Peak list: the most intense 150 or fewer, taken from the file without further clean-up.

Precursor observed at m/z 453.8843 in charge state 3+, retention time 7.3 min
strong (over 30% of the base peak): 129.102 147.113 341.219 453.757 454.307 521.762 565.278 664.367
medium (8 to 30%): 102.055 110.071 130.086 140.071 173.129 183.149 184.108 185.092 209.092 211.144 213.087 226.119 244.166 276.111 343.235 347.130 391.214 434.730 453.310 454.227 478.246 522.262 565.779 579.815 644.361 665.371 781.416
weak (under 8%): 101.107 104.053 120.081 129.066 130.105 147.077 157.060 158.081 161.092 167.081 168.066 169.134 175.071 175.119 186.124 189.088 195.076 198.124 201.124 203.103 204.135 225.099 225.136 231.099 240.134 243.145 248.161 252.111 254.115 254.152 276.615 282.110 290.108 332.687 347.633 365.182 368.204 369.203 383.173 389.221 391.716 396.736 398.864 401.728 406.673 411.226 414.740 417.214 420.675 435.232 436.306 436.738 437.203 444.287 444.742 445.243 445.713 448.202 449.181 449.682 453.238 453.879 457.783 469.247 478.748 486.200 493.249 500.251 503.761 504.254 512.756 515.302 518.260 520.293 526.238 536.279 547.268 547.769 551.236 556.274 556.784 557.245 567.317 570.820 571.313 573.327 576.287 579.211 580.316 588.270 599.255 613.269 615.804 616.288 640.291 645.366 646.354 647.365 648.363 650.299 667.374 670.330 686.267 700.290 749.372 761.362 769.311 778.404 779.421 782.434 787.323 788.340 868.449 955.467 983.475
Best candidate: ETSSSSHAETPVK, almost certain
Mods: none | Chemical formula: C55H90N16O24 | Error: -0.2 ppm | Bonds covered: 10 of 12 | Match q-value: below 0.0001 | Protein: PA14 domain-containing protein (Amuc_1246, B2URI6) | Location: 79-91 | Protein's organism: Akkermansia muciniphila | Order taken from the database: E9-T10, P11-V12
Fragment ions: 101.11: immonium K, 102.06: a1, 110.07: immonium H, 129.10: y1-18, 130.09: y1-17, 130.11: y1-18+i, 147.11: y1, 203.10: a2, 213.09: b2-18, 231.10: b2, 343.24: y3, 391.21: y7^2, 391.72: y7^2+i, 434.73: y8^2, 435.23: y8^2+i, 478.25: y9^2, 478.75: y9^2+i, 512.76: y10-18^2, 521.76: y10^2, 522.26: y10^2+i, 556.27: y11-18^2, 565.28: y11^2, 565.78: y11^2+i, 573.33: y5, 615.80: y12^2, 644.36: y6, 645.37: y6+i, 769.31: b8-18, 781.42: y7, 787.32: b8, 868.45: y8

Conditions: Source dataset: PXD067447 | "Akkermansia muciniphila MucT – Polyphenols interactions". The sample was sourced from Akkermansia muciniphila ATCC BAA-835. Recorded for this sample: strain: MucT (ATCC BAA-835); material: cells; medium: basal medium; treatment: vehicle control; time: 12 h. Protein cleavage by trypsin. The instrument in this experiment was Orbitrap Exploris 480; ions were fragmented by HCD.